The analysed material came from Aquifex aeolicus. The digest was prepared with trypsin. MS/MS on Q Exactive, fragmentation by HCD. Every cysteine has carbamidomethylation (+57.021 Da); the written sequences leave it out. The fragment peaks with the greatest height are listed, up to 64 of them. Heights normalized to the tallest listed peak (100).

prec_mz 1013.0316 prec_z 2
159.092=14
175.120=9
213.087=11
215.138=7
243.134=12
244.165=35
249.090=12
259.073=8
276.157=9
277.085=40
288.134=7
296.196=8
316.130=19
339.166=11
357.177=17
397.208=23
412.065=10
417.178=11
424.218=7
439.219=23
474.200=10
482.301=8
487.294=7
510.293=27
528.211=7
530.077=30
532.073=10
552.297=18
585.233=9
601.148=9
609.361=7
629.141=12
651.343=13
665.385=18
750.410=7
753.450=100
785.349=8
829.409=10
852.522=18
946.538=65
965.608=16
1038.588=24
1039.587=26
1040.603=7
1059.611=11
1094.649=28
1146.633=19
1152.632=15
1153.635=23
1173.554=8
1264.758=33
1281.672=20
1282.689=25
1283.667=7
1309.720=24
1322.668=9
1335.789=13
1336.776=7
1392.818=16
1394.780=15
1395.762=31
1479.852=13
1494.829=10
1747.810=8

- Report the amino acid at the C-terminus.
  Lysine (K)

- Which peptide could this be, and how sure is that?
  WETESGAGLEIVPGIEIPK (prob. 99%)

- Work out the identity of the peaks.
  244.165: y2; 753.450: y7; 852.522: y8; 965.608: y9; 1094.649: y10; 1264.758: y12; 1335.789: y13; 1392.818: y14; 1479.852: y15; 316.130: b2; 417.178: b3; 1173.554: b11; 528.211: b4-H2O; 288.134: a2; 397.208: int PGIE; 510.293: int PGIEI; 159.092: immonium W

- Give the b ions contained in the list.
  b2, b3 and b11.

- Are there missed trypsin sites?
  No missed sites.